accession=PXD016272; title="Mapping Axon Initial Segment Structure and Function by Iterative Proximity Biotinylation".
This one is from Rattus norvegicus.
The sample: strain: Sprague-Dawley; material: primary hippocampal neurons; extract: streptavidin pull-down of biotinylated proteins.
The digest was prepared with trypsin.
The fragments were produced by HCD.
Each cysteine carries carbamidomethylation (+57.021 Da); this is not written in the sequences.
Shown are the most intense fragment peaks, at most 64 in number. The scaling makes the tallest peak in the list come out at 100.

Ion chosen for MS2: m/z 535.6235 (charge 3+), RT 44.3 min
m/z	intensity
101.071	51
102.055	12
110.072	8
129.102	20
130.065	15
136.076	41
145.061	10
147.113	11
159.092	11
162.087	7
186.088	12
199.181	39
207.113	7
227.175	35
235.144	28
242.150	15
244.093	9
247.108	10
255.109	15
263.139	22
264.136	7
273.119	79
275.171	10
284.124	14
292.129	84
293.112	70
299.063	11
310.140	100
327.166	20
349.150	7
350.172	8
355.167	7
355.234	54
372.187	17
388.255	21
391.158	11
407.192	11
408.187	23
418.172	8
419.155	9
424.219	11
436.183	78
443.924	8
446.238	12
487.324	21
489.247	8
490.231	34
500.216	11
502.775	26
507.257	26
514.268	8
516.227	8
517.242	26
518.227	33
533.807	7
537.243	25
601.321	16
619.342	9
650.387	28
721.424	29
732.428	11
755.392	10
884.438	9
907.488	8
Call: LKETEPGEAYVIQK
Assignment confidence: high, 99%
Modified residues: none; Precursor error: +1.8 ppm; Matched intensity: 22%; Cleavages seen: 9 of 13; Source protein: Microtubule-associated protein 1B (Map1b, P15205); Protein's organism: Rattus norvegicus; Order not shown by the fragments: L1-E5
Assigned peaks:
101.071	51	immonium Q
102.055	12	immonium E
110.072	8	none
129.102	20	y1-H2O
130.065	15	none
136.076	41	immonium Y
145.061	10	none
147.113	11	y1
159.092	11	none
162.087	7	none
186.088	12	none
199.181	39	none
207.113	7	none
227.175	35	none
235.144	28	none
242.150	15	none
244.093	9	none
247.108	10	none
255.109	15	none
263.139	22	none
264.136	7	none
273.119	79	none
275.171	10	y2
284.124	14	none
292.129	84	none
293.112	70	none
299.063	11	none
310.140	100	none
327.166	20	none
349.150	7	none
350.172	8	none
355.167	7	none
355.234	54	none
372.187	17	none
388.255	21	y3
391.158	11	none
407.192	11	none
408.187	23	none
418.172	8	none
419.155	9	none
424.219	11	none
436.183	78	none
443.924	8	none
446.238	12	none
487.324	21	y4
489.247	8	none
490.231	34	none
500.216	11	none
502.775	26	y9++
507.257	26	none
514.268	8	none
516.227	8	none
517.242	26	none
518.227	33	none
533.807	7	none
537.243	25	none
601.321	16	b5
619.342	9	none
650.387	28	y5
721.424	29	y6
732.428	11	none
755.392	10	b7
884.438	9	b8
907.488	8	y8